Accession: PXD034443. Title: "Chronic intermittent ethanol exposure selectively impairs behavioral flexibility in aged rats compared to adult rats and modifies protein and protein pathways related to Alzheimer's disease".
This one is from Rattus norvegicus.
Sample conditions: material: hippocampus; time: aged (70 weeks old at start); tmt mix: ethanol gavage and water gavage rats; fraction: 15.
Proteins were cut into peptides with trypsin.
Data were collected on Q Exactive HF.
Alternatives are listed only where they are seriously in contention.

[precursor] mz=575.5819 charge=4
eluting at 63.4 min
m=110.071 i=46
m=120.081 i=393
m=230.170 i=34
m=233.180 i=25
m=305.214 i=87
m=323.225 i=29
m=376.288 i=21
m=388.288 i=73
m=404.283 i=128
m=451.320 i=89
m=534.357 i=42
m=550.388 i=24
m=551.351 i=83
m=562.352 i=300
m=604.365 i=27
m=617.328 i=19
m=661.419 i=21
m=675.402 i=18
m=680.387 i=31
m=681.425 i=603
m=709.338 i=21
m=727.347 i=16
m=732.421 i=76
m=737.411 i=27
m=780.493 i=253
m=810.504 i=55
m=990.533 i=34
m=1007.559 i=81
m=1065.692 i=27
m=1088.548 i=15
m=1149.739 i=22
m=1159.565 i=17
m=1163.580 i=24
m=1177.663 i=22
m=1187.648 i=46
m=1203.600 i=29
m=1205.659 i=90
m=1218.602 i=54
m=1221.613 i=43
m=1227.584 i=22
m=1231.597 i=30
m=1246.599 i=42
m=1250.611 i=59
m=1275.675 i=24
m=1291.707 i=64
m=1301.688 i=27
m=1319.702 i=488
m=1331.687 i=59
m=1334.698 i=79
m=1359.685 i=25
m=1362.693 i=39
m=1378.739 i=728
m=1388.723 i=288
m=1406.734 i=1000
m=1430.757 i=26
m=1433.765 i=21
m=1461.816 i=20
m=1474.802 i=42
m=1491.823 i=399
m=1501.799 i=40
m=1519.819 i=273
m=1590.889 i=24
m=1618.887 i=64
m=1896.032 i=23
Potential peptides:
#1 (tmtpro)-VFEGNRPTNSIVFT(-h2o)K(tmtpro) | 90%
Modifications: a TMTpro tag on the N-terminus, dehydration on T14 and a TMTpro tag on K15
Elemental formula: C93[13C]14H169N23[15N]4O28
Calculated mass: 2298.2981 Da
Precursor error: +0.2 ppm
Backbone bonds with an ion: 12 of 14
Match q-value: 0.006
Neutral mass: 2298.298 Da
Matched peaks:
120.081 immonium F
305.214 whole tag
376.288 a1
404.283 b1
451.320 y1
534.357 y2
551.351 b2
680.387 b3
681.425 y3
737.411 b4
780.493 y4
990.533 b6-NH3
1007.559 b6
1177.663 a8
1187.648 b8-H2O
1205.659 b8
1291.707 a9
1301.688 b9-H2O
1319.702 b9
1378.739 a10
1388.723 b10-H2O
1406.734 b10
1491.823 a11
1501.799 b11-H2O
1519.819 b11
1590.889 a12
1618.887 b12
1896.032 y14